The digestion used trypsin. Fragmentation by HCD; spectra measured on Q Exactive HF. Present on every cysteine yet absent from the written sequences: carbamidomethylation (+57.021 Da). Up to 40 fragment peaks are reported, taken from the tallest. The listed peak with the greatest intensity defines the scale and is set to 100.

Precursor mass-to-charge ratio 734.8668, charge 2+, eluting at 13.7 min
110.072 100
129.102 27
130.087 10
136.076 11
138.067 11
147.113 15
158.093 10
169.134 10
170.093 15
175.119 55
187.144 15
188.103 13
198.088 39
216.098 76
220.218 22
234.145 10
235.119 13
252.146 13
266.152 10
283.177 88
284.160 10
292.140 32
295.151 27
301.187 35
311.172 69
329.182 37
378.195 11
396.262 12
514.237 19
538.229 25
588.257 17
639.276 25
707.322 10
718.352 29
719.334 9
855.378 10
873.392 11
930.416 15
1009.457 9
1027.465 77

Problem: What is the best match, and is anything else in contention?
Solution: GGTILPGHPTCGSSK
Posterior probability: 99%
Not ruled out: -

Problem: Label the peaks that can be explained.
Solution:
H immonium	110.072
y1-H2O	129.102
y1-NH3	130.087
y1	147.113
a3	188.103
b3-H2O	198.088
b3	216.098
y2	234.145
internal HP	235.119
internal PGH	292.140
a4	301.187
b4-H2O	311.172
b4	329.182
y4	378.195
y10^2	514.237
y5	538.229
y6	639.276
y8-H2O	855.378
y8	873.392
y9	930.416
y10-H2O	1009.457
y10	1027.465

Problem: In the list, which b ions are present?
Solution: b3 and b4.

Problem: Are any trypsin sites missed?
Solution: Missed sites: 0.

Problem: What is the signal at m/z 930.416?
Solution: For m/z 930.416, the assignment is y9: the last 9 residues (GHPTCGSSK), charge 1+.

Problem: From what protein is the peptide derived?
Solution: Dihydroxy-acid dehydratase, mitochondrial (ILV3, P39522), residues 166 to 180.